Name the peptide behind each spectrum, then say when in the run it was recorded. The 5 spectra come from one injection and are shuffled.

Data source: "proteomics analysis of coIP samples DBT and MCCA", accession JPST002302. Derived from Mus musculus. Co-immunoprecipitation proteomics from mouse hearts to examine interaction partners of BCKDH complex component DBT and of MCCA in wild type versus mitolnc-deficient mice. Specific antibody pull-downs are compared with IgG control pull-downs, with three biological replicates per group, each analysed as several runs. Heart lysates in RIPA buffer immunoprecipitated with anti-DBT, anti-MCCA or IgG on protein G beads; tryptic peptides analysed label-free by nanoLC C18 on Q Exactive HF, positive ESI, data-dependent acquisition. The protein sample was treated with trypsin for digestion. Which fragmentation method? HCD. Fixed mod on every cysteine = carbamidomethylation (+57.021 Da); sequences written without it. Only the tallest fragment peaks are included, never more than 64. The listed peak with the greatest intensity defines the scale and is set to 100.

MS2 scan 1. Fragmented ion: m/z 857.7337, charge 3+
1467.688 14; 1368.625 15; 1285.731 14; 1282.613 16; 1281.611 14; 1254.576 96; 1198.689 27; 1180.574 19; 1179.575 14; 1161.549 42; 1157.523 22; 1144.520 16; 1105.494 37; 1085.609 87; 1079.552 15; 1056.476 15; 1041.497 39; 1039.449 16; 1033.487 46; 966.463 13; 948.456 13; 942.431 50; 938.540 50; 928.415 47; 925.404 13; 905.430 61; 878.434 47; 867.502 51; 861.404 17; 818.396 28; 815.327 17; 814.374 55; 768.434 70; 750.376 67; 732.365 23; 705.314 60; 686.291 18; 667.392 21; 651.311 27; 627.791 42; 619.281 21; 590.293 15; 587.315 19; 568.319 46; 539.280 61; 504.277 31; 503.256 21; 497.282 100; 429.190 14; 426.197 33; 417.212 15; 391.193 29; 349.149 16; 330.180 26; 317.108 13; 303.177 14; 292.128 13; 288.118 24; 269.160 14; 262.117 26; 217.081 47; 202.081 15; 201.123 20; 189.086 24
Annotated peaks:
- a2, 189.086
- b2, 217.081
- b3, 288.118
- internal SDN, 317.108
- internal NAY, 349.149
- y3, 391.193
- y4, 504.277
- y5-CH4SO, 587.315
- b6, 619.281
- y5, 651.311
- b7, 732.365
- y6-CH4SO, 750.376
- y6, 814.374
- y7-CH4SO, 878.434
- y7-NH3, 925.404
- y7, 942.431
- b9-H2O, 948.456
- b9, 966.463
- y8-CH4SO, 1041.497
- b10, 1079.552
- y8, 1105.494
- b12, 1281.611
- b12 M+1, 1282.613
Plausible peptides: {"SEAPPHIFSISDNAYQYM(ox)LTDR": "99%"}
Recorded at 27.7 min

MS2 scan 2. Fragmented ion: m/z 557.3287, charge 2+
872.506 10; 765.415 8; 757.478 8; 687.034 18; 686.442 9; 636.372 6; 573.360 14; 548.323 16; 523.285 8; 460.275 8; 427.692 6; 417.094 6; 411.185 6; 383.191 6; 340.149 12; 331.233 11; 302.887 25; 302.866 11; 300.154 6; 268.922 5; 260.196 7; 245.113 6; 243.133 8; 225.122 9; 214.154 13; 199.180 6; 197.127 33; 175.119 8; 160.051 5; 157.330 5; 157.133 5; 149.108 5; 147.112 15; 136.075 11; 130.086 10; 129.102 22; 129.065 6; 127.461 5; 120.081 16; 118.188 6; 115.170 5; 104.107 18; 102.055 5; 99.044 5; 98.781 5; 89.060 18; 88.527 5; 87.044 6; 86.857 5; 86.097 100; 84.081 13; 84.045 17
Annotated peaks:
- immonium E-H2O, 84.045
- immonium K-NH3, 84.081
- immonium L/I, 86.097
- immonium E, 102.055
- y1-H2O, 129.102
- y1-NH3, 130.086
- y1, 147.112
- a2, 214.154
- b2-NH3, 225.122
- internal LE, 243.133
- y2, 260.196
- internal LDA, 300.154
- y3, 331.233
- b3-NH3, 340.149
- b4-NH3, 411.185
- y4, 460.275
- b5-H2O, 523.285
- p-H2O(2+), 548.323
- y5, 573.360
- b6-H2O, 636.372
- y6, 686.442
- y7, 757.478
- b7-H2O, 765.415
- y8, 872.506
Plausible peptides: {"QLDALLEALK": "99%"}
Recorded at 31.3 min

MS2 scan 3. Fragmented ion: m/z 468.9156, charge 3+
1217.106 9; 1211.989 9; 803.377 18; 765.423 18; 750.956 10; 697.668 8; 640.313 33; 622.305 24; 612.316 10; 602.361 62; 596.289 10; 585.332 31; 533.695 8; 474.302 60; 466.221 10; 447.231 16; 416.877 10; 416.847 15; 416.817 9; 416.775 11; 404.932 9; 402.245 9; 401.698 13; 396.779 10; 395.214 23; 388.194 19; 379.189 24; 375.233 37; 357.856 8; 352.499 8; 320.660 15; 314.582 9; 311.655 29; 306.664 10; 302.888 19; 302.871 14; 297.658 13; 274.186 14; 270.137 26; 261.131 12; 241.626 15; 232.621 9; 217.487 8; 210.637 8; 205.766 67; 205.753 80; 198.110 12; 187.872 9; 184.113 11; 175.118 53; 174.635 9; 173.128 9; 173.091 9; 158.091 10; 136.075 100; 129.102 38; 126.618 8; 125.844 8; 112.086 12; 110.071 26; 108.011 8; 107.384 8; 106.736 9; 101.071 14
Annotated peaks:
- immonium Q, 101.071
- immonium H, 110.071
- immonium R-NH3, 112.086
- immonium Y, 136.075
- y1-NH3, 158.091
- y1, 175.118
- b3(2+), 198.110
- b4-H2O(2+), 232.621
- b4(2+), 241.626
- b5-H2O(2+), 261.131
- b5(2+), 270.137
- y2, 274.186
- b6-H2O(2+), 311.655
- b6(2+), 320.660
- y3, 375.233
- b3, 395.214
- b8(2+), 466.221
- y4, 474.302
- y5-NH3, 585.332
- y5, 602.361
- a6, 612.316
- b6-H2O, 622.305
- b6, 640.313
- y6, 765.423
- b7, 803.377
Plausible peptides: {"RTHSGTYQVTVR": "99%"}
Recorded at 7.5 min

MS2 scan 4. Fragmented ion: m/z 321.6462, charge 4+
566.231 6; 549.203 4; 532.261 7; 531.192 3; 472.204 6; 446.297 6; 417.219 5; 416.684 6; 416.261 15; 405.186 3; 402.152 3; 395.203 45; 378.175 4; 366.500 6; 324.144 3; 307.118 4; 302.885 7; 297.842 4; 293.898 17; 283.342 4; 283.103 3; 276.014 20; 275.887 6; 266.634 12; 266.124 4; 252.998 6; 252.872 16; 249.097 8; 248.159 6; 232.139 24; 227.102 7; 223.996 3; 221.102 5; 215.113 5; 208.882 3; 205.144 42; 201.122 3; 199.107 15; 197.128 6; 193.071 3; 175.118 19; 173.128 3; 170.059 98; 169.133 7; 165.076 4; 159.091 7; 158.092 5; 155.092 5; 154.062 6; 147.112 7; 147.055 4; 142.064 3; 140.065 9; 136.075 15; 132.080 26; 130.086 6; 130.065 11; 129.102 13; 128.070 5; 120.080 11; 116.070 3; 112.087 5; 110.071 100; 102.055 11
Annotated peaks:
- immonium E, 102.055
- immonium H, 110.071
- immonium R-NH3, 112.087
- immonium Y, 136.075
- y1-NH3, 158.092
- immonium W, 159.091
- y1, 175.118
- y2-NH3, 215.113
- y2, 232.139
- y4(2+), 266.634
- b2, 324.144
- y9(3+), 366.500
- y3-NH3, 378.175
- y3, 395.203
- y7(2+), 416.684
- y8-NH3(2+), 472.204
- y4, 532.261
Plausible peptides: {"WHQGNEHYGR": "99%"}
Recorded at 6.6 min

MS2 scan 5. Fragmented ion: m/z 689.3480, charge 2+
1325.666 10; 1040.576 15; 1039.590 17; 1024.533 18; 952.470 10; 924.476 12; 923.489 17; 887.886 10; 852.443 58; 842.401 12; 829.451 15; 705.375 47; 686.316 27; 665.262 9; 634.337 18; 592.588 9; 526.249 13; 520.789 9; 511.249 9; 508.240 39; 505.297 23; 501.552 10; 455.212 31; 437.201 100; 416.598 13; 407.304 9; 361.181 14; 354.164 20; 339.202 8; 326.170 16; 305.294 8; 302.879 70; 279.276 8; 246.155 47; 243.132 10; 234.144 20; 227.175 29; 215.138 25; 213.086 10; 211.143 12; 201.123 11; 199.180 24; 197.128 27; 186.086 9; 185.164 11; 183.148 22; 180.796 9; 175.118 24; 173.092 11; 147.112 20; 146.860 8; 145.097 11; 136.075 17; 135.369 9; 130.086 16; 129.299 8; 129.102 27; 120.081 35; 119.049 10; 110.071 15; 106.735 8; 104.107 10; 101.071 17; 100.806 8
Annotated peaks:
- immonium Q, 101.071
- immonium F, 120.081
- y1-H2O, 129.102
- y1-NH3, 130.086
- internal TA-CO, 145.097
- y1, 147.112
- internal TA, 173.092
- internal IT-H2O, 197.128
- internal IS, 201.123
- a2, 213.086
- internal IT, 215.138
- y2, 234.144
- internal EI, 243.132
- a3, 326.170
- b3, 354.164
- b4-H2O, 437.201
- b4, 455.212
- y5, 505.297
- b5-H2O, 508.240
- b5, 526.249
- y6, 634.337
- y7, 705.375
- y8, 852.443
- y9, 923.489
- y10, 1024.533
Plausible peptides: {"(pyro)-QEITAFAEGTISK": "99%"}
Recorded at 28.5 min